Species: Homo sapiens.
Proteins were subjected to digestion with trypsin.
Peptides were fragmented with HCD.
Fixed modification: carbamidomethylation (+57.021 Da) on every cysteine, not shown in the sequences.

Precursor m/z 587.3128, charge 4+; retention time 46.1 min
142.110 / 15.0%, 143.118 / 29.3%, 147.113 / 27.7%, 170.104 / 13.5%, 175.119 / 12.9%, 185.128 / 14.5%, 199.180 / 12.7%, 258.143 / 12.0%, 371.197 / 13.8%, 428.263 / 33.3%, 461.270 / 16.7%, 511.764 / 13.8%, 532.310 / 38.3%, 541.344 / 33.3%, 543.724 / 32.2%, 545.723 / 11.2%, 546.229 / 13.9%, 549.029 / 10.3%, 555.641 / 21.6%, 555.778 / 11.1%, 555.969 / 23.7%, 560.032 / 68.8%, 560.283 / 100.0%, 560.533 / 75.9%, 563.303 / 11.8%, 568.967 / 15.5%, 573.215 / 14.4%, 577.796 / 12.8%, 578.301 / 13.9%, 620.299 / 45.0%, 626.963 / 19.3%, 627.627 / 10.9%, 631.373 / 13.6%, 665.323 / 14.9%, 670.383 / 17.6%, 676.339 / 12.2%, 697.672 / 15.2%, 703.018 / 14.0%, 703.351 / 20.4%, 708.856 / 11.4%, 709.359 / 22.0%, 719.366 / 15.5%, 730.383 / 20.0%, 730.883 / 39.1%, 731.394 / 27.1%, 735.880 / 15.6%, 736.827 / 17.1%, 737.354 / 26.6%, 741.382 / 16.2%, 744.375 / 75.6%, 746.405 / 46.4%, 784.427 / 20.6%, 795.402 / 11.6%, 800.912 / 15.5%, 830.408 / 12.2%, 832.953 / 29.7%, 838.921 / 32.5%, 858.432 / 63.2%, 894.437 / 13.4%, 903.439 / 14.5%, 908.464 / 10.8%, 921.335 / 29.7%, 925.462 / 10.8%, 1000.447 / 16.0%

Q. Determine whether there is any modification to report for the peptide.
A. Yes, the peptide is modified: deamidation on N16.

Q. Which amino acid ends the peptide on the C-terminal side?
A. Lysine, written K.

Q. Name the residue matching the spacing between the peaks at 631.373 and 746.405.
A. Observed difference: 115.032. Matching residue: asparagine (N) with deamidation. Residue mass: 115.027.

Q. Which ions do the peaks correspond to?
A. 147.113 -> y1 +K, 461.270 -> y4 +EGK, 532.310 -> y5 +A, 631.373 -> y6 +V, 746.405 -> y7 +N[+0.9840], 730.883 -> y14^2, 795.402 -> y15^2 +E, 838.921 -> y16^2 +S, 903.439 -> y17^2 +E, 428.263 -> b4, 541.344 -> b5 +L, 670.383 -> b6 +E, 708.856 -> b13^2, 744.375 -> b14^2 +A, 800.912 -> b15^2 +I, 858.432 -> b16^2 +N[+0.9840], 258.143 -> y5-NH3^2, 830.408 -> y16-NH3^2, 894.437 -> y17-H2O^2, 925.462 -> b9-H2O

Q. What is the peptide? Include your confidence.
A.
* RATVLESEGTRESAIN[+0.9840]VAEGKK (near certain)

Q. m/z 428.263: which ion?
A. At m/z 428.263 the ion is b4, which denotes the first 4 residues (RATV), charge 1+.

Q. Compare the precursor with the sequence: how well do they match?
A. Referenced to the computed m/z of 587.3119, the error is +1.5 ppm.

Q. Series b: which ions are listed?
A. b4, b5, b6, b13, b14, b15 and b16.

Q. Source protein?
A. Stomatin-like protein 2, mitochondrial (STOML2, Q9UJZ1), residues 201 to 222.